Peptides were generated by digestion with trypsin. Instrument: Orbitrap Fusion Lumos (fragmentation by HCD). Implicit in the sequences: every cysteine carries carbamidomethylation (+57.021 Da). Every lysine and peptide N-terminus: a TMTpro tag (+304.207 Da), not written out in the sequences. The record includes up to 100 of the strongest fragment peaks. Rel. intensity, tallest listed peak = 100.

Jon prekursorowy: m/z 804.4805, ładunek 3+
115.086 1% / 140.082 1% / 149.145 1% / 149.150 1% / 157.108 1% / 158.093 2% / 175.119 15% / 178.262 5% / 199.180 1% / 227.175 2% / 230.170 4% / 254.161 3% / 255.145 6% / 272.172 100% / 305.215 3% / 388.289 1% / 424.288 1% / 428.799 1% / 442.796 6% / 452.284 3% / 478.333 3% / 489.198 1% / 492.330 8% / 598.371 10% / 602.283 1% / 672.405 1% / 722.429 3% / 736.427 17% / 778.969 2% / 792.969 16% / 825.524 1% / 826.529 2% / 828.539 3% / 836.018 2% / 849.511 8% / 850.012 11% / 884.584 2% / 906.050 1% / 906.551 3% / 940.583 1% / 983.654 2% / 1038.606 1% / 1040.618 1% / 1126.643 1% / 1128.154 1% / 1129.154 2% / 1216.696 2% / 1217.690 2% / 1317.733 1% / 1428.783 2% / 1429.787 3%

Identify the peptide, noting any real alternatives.
FKVPDFELLLLTDPR
Assignment confidence: high

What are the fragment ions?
[(157.11, "y1-H2O"), (158.09, "y1-NH3"), (175.12, "y1"), (199.18, "internal-LL-CO"), (227.18, "internal-LL"), (254.16, "y2-H2O"), (255.15, "y2-NH3"), (272.17, "y2"), (305.22, "tag ion"), (424.29, "a1"), (442.80, "b2²⁺"), (452.28, "b1"), (489.20, "internal-PDFE"), (492.33, "b3²⁺"), (598.37, "b5²⁺"), (602.28, "internal-PDFEL"), (736.43, "b7²⁺"), (792.97, "b8²⁺"), (849.51, "b9²⁺"), (850.01, "b9²⁺ 13C"), (884.58, "b2"), (906.05, "b10²⁺"), (940.58, "y8"), (983.65, "b3"), (1216.70, "y10"), (1217.69, "y10 13C"), (1428.78, "y12"), (1429.79, "y12 13C")]